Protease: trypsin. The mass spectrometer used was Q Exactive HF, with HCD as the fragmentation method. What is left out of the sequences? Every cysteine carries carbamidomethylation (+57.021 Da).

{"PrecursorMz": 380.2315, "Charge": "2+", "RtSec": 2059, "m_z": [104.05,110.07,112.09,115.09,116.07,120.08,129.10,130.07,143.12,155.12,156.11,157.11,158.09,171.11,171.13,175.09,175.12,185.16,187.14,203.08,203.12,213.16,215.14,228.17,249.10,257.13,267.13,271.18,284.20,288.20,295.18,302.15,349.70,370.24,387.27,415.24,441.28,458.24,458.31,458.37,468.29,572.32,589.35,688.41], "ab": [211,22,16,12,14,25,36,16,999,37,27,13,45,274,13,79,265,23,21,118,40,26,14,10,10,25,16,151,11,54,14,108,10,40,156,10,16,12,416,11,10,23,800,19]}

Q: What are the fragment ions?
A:
175.12  y1 +R
288.20  y2 +L
387.27  y3 +V
458.31  y4 +A
589.35  y5 +M
295.18  y5(2+)
688.41  y6 +V
171.11  b2 +AV
302.15  b3 +M
157.11  y1-H2O
158.09  y1-NH3
271.18  y2-NH3
370.24  y3-NH3
441.28  y4-NH3
572.32  y5-NH3
143.12  a2
175.09  internal MA-CO
185.16  internal VL-CO
203.08  internal MA
213.16  internal VL
284.20  internal AVL
415.24  internal MAVL
104.05  immonium M
112.09  immonium R-NH3

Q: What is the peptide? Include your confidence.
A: AVMAVLR, probability 99%

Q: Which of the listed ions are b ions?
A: b2 and b3.

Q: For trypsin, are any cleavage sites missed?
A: No site was missed.